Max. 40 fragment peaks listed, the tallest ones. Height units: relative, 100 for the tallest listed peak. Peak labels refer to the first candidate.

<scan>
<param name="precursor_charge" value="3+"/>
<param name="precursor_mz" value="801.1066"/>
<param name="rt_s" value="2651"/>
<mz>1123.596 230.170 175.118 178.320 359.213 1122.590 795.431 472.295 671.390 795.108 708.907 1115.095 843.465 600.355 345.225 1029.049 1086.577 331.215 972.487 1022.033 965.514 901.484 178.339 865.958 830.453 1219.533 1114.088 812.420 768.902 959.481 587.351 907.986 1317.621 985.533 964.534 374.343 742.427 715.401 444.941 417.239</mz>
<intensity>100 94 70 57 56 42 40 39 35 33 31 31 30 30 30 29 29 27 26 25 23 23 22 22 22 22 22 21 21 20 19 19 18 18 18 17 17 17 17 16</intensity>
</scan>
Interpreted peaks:
y1 +R	175.118
y3 +AV	345.225
y5 +LE	587.351
y10^2	708.907
y12^2 +NE	830.453
y13^2 +A	865.958
y14^2 +A	901.484
y15^2 +Q	965.514
b1 +[TMT6plex]-E	359.213
b2 +L	472.295
b3 +Q	600.355
b4 +A	671.390
b5 +A	742.427
b7 +NE	985.533
b9^2 +SK[TMT6plex]	715.401
b11^2 +QQ	843.465
b12^2 +E	907.986
b13^2 +L	964.534
b14^2 +E	1029.049
b16^2 +AV	1114.088
a1	331.215
precursor-H2O^3	795.108
precursor-NH3^3	795.431
cleaved tag	230.170
ID: [TMT6plex]-ELQAANESK[TMT6plex]QQELEAVR [99%]
Formula: C96[13C]8H175N27[15N]2O35; Error: -1.4 ppm; Bonds covered: 12 of 16; Organism: Homo sapiens; Neutral mass: 2400.298 Da; Order not shown by the fragments: N6-E7, S8-K9, A15-V16

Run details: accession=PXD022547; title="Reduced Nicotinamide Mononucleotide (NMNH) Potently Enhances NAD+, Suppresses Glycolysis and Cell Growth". Organism(s): Homo sapiens. Experimental condition: material: cultured cells. The proteins underwent trypsin digestion. The instrument was Orbitrap Fusion Lumos, and the fragmentation method was HCD.